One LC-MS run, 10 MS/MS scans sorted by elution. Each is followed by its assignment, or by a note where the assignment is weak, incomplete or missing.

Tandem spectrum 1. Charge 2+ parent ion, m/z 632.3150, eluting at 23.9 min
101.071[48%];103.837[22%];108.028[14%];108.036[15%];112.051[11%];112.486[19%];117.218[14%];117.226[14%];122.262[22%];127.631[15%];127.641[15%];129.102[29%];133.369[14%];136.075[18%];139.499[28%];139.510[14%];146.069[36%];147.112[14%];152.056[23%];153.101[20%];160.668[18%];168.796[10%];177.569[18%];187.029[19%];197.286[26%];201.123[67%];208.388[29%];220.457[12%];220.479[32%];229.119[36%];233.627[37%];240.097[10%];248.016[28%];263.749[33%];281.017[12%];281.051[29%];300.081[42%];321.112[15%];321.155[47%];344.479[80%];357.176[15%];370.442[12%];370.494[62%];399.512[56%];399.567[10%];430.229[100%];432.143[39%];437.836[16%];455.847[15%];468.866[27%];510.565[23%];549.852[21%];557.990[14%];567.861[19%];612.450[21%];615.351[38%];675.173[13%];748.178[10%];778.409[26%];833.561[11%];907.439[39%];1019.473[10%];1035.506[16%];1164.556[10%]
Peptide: VEQEYGKPGEK (very strong, 99%)
Fragment matches:
101.071 imm Q
129.102 y1-H2O+
136.075 imm Y
147.112 y1+
201.123 a2+
229.119 b2+
357.176 b3+
430.229 y4+
615.351 y6+
778.409 y7+
907.439 y8+
1035.506 y9+
1164.556 y10+

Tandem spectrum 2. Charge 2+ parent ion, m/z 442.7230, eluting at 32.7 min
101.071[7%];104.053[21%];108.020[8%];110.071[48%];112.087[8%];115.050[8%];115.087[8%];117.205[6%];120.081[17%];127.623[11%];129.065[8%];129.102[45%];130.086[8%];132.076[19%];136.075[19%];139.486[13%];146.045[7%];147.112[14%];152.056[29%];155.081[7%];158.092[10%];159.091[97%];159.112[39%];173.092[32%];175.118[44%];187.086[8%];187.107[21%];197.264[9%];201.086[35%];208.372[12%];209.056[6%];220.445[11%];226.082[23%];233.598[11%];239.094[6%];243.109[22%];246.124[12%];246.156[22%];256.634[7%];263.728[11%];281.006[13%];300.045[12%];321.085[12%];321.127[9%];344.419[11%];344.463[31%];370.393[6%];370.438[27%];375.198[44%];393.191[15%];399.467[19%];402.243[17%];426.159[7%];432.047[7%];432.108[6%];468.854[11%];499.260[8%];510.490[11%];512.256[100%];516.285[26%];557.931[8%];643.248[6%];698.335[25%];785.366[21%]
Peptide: VSWHEAR (very strong, 99%)
Fragment matches:
110.071 imm H
112.087 imm R-NH3
158.092 y1-NH3+
159.091 imm W
159.112 a2+
173.092 internal EA-CO
175.118 y1+
187.107 b2+
201.086 internal EA
246.156 y2+
256.634 y4++
375.198 y3+
393.191 y6++
512.256 y4+
698.335 y5+
785.366 y6+

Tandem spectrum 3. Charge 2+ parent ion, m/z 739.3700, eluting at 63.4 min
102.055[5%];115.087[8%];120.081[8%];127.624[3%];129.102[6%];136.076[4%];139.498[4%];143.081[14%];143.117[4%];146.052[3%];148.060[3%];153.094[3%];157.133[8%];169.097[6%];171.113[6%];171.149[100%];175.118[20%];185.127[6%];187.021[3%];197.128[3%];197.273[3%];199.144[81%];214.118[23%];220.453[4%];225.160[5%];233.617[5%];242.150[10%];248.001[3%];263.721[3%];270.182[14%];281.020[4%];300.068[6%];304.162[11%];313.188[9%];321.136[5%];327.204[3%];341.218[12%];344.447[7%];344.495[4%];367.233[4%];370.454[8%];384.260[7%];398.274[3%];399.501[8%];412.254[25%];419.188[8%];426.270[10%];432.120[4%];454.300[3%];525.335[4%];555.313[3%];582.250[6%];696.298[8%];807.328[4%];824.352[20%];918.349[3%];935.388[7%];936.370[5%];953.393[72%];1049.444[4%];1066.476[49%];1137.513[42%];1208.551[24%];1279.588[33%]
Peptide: VVAAAIEQNYDER (very strong, 99%)
Fragment matches:
102.055 imm E
115.087 internal AA-CO
136.076 imm Y
143.081 internal AA
143.117 internal VA-CO
157.133 internal AI-CO
171.113 internal VA
171.149 a2+
175.118 y1+
185.127 internal AI
199.144 b2+
214.118 internal AAA
242.150 internal VAA
270.182 b3+
304.162 y2+
313.188 internal VAAA
327.204 internal AAAI
341.218 b4+
384.260 a5+
412.254 b5+
419.188 y3+
525.335 b6+
582.250 y4+
696.298 y5+
807.328 y6-NH3+
824.352 y6+
935.388 y7-H2O+
936.370 y7-NH3+
953.393 y7+
1049.444 y8-NH3+
1066.476 y8+
1137.513 y9+
1208.551 y10+
1279.588 y11+

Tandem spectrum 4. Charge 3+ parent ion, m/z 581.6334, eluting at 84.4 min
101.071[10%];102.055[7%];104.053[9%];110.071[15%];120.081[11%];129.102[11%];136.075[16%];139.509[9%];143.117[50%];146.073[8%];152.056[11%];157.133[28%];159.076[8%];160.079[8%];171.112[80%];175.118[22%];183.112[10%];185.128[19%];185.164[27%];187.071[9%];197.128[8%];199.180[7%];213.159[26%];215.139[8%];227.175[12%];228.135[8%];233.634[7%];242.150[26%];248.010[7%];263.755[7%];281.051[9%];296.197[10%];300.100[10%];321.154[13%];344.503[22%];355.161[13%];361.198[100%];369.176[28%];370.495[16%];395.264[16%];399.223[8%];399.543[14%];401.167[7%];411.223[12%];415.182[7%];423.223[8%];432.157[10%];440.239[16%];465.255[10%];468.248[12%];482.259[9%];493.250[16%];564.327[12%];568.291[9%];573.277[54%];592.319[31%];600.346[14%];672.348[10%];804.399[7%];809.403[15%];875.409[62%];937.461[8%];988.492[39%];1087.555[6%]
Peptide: VAALEGDVLGSYQHGAR (very strong, 99%)
Fragment matches:
101.071 imm Q
102.055 imm E
110.071 imm H
136.075 imm Y
143.117 a2+
171.112 b2+
175.118 y1+
242.150 b3+
401.167 internal EGDV
415.182 internal LEGD
440.239 y4+
568.291 y5+
875.409 y8+
988.492 y9+
1087.555 y10+

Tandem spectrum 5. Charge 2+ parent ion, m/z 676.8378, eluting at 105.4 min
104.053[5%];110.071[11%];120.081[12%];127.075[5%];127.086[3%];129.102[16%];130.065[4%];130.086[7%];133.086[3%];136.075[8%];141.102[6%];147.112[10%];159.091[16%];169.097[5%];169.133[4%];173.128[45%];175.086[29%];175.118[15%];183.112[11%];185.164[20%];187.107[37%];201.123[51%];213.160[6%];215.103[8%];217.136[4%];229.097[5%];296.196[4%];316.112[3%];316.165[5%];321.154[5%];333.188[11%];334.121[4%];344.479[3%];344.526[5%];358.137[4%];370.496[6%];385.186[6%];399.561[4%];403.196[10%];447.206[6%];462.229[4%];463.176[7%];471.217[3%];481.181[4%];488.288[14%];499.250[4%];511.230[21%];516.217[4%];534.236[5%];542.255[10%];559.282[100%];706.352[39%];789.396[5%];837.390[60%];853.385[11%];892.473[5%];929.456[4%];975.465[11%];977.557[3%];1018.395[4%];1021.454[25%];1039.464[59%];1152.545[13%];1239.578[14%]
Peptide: ISIWM[Oxidation]FPEGTR (moderate, 70%); or ISIW[Oxidation]MFPEGTR (very weak, 30%)
The site of the modification is ambiguous.
Fragment matches for the first candidate:
104.053 imm M
120.081 imm F
159.091 imm W
173.128 a2+
175.118 y1+
183.112 b2-H2O+
201.123 b2+
296.196 b3-H2O+
333.188 y3+
334.121 internal WM[Oxidation]
447.206 internal IWM[Oxidation]
462.229 y4+
511.230 y8-H2O++
534.236 internal SIWM[Oxidation]
542.255 y5-NH3+
559.282 y5+
706.352 y6+
853.385 y7+
975.465 y8-CH4SO+
1021.454 y8-H2O+
1039.464 y8+
1152.545 y9+
1239.578 y10+

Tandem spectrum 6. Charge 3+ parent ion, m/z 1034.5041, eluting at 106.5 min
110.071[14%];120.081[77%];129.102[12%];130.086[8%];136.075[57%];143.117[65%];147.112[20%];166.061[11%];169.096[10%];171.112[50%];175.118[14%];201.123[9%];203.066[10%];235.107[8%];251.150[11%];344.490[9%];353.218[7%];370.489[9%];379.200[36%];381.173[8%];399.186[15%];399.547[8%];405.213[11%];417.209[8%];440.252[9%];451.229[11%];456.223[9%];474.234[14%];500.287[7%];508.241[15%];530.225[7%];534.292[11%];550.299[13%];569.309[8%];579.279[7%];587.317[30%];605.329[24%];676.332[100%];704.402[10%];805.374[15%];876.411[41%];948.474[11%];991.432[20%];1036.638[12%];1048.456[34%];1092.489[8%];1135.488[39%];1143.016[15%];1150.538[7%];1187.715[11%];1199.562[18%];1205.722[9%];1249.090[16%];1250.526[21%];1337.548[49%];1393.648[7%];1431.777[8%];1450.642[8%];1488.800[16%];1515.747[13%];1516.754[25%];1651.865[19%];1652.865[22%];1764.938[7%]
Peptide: AVFSSLVLTLRDEGYISDSGDAEPAETMK (very strong, 99%)
Fragment matches:
120.081 imm F
129.102 y1-H2O+
130.086 y1-NH3+
136.075 imm Y
143.117 a2+
147.112 y1+
169.096 internal PA
171.112 b2+
201.123 internal SL
203.066 internal SD
235.107 internal FS
379.200 y3+
399.186 internal PAET
405.213 b4+
474.234 b5-H2O+
508.241 y4+
530.225 internal PAETM
579.279 y5+
587.317 b6-H2O+
605.329 b6+
676.332 y6+
704.402 b7+
805.374 y7+
876.411 y8+
991.432 y9+
1048.456 y10+
1092.489 y20++
1135.488 y11+
1143.016 y21++
1187.715 b11+
1199.562 y22++
1249.090 y23++
1250.526 y12+
1337.548 y13+
1431.777 b13+
1450.642 y14+
1488.800 b14+
1515.747 y28++
1651.865 b15+
1652.865 b15+ 13C
1764.938 b16+

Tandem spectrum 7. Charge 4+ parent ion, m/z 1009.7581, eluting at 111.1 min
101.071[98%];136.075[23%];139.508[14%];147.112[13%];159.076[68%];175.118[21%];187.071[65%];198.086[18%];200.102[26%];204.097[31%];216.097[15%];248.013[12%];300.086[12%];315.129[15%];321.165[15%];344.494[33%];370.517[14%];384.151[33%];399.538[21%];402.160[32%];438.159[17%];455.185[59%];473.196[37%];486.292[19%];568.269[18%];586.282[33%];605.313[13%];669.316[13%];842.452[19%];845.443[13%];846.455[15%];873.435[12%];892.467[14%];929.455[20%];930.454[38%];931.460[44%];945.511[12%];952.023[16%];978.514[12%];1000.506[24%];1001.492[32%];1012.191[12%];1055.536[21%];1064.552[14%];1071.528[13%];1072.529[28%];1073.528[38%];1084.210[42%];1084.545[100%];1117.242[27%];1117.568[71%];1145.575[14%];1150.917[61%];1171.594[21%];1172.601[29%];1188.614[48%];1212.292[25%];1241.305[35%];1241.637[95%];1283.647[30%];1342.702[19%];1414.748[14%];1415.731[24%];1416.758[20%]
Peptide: DAQSALTVSETTFGRDFNEALVHQVVVAYAAGARQGTR (strong, 90%)
Fragment matches:
101.071 imm Q
136.075 imm Y
159.076 a2+
175.118 y1+
187.071 b2+
200.102 internal AAG
315.129 b3+
384.151 b4-H2O+
402.160 b4+
455.185 b5-H2O+
473.196 b5+
568.269 b6-H2O+
586.282 b6+
669.316 b7-H2O+
842.452 y16++
873.435 b9+
978.514 y27+++
1012.191 y28+++
1084.210 y30+++
1084.545 y30+++ 13C
1117.242 y31+++
1117.568 y31+++ 13C
1150.917 y32+++
1188.614 y33+++
1212.292 y34+++
1241.305 y35+++
1241.637 y35+++ 13C

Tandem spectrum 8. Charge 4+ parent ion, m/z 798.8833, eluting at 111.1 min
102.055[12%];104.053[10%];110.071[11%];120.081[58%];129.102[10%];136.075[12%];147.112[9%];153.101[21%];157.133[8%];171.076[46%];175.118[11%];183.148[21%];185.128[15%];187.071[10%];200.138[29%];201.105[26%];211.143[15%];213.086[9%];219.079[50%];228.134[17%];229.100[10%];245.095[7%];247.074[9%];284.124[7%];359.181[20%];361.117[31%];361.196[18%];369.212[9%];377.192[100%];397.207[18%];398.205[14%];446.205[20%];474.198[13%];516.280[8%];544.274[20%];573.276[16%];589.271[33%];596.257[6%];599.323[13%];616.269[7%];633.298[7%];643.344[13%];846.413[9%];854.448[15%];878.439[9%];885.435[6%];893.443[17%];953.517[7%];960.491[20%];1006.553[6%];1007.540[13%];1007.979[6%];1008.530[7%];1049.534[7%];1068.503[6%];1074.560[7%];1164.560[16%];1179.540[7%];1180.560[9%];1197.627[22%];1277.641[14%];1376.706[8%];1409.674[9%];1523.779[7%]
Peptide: NLGQGYVNFGEPMPLM[Oxidation]TYLNQHVPDWR (moderate, 65%); or NLGQGYVNFGEPM[Oxidation]PLMTYLNQHVPDWR (very weak, 20%)
The site of the modification is ambiguous.
Fragment matches for the first candidate:
102.055 imm E
104.053 imm M
110.071 imm H
120.081 imm F
136.075 imm Y
175.118 y1+
200.138 a2+
228.134 b2+
284.124 internal GEP
361.196 y2+
573.276 y4+
616.269 b6-NH3+
633.298 b6+
846.413 b8+
893.443 y14++
1179.540 b11+

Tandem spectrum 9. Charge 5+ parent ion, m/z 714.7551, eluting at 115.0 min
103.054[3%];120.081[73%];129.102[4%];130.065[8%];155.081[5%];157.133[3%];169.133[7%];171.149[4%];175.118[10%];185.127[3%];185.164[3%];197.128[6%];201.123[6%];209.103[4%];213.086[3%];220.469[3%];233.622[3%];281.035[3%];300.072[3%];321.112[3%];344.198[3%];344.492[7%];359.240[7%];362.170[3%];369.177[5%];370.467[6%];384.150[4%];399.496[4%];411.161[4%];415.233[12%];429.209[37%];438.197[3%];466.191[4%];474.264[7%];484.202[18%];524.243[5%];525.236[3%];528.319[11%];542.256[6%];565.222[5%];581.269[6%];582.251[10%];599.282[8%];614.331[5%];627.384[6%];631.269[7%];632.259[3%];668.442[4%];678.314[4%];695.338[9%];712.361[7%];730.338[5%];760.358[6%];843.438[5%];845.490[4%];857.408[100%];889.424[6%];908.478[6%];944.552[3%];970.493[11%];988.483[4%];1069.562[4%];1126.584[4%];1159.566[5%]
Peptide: EANNLGIPVFAIVDTNSDPDGVDFVIPGNDDAIR (strong, 90%)
Fragment matches:
120.081 imm F
155.081 internal PG
157.133 internal AI-CO
169.133 internal PV-CO
175.118 y1+
185.127 internal AI
197.128 internal PV
213.086 internal DP
344.198 internal PVF
359.240 y3+
362.170 internal VDF
369.177 internal PDGV
384.150 internal PGND
411.161 b4-H2O+
415.233 internal PVFA
429.209 y8++
474.264 y4+
484.202 internal PDGVD
524.243 b5-H2O+
528.319 internal PVFAI
542.256 b5+
581.269 b6-H2O+
582.251 b6-NH3+
599.282 b6+
627.384 internal PVFAIV
631.269 internal PDGVDF
695.338 b7-NH3+
712.361 b7+
760.358 y7+
857.408 y8+
908.478 b9+
970.493 y9+
1069.562 y10+
1126.584 b11+

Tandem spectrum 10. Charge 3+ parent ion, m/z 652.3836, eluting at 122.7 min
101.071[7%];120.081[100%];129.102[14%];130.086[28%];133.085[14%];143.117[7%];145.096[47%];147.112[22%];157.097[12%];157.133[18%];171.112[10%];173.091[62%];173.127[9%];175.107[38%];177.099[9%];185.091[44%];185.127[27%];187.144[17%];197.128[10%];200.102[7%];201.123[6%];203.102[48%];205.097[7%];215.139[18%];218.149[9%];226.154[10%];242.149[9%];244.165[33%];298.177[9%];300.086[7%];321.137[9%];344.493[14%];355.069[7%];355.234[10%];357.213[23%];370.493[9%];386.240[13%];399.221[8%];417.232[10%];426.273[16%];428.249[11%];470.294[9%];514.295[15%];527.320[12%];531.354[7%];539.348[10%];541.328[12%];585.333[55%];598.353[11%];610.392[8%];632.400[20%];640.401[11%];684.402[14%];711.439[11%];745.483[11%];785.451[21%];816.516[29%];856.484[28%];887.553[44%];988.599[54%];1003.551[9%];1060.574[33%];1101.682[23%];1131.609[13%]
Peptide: TAIAIAVALAGFATVAQAAPK (very strong, 99%)
Fragment matches:
101.071 imm Q
120.081 imm F
129.102 y1-H2O+
130.086 y1-NH3+
143.117 internal AV-CO
145.096 a2+
147.112 y1+
157.133 internal AI-CO
171.112 internal AV
173.091 b2+
173.127 internal TV-CO
185.127 internal AI
200.102 internal AQ
201.123 internal TV
205.097 internal GF
226.154 y2-H2O+
242.149 internal AVA
244.165 y2+
298.177 y3-NH3+
355.234 internal AIAV
357.213 b4+
386.240 y4+
470.294 b5+
514.295 y5+
541.328 b6+
585.333 y6+
640.401 b7+
684.402 y7+
711.439 b8+
785.451 y8+
856.484 y9+
1003.551 y10+
1060.574 y11+
1131.609 y12+
Likely also present: TTLTAAITTVLAK/2 at m/z 652.40, with b2+ 203.102, y2+ 218.149, b4+ 417.232, y7+ 745.483, y8+ 816.516, y9+ 887.553, y10+ 988.599, y11+ 1101.682

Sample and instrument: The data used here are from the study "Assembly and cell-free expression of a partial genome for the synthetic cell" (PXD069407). A multicistronic plasmid carrying several genes relevant to a synthetic cell, forming a partial minimal genome, was expressed in the recombinant PURE cell-free system. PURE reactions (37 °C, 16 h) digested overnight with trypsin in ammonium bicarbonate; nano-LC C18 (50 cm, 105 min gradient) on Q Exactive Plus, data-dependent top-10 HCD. Sample conditions: material: cell-free expression reaction (PURE system); time: 16 h at 37 °C; extract: tryptic digest. For digestion, trypsin was used.